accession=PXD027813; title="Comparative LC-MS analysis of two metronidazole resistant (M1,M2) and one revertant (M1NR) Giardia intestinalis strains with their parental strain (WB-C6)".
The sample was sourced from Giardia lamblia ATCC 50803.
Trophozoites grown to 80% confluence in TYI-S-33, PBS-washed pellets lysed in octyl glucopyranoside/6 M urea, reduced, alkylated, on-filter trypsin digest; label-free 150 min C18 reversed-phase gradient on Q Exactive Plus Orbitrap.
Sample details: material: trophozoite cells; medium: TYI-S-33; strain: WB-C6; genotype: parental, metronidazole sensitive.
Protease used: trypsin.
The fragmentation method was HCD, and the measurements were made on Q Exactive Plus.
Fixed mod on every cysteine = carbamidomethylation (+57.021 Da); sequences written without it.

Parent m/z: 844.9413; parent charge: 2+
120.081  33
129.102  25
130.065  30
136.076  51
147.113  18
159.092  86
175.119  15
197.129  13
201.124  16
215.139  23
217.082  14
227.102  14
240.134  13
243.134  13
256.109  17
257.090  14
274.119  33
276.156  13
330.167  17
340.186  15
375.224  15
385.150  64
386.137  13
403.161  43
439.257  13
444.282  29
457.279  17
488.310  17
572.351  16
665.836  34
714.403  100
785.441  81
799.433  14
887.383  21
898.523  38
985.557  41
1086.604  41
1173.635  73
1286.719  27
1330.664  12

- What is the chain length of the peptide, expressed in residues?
  Its length is 15 residues.

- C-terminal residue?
  K (lysine).

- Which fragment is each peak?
  147.113: y1, 276.156: y2, 375.224: y3, 488.310: y4, 714.403: y6, 785.441: y7, 898.523: y8, 985.557: y9, 1086.604: y10, 1173.635: y11, 1286.719: y12, 274.119: b2, 403.161: b3, 129.102: y1-H2O, 256.109: b2-H2O, 385.150: b3-H2O, 201.124: internal-LS, 215.139: internal-EL-CO, 217.082: internal-SE, 227.102: internal-PE, 243.134: internal-EL, 330.167: internal-SEL, 340.186: internal-PEL, 439.257: internal-PELV, 159.092: immonium W

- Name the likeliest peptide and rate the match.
  WSELSTSIAPELVEK
Reliability: 99%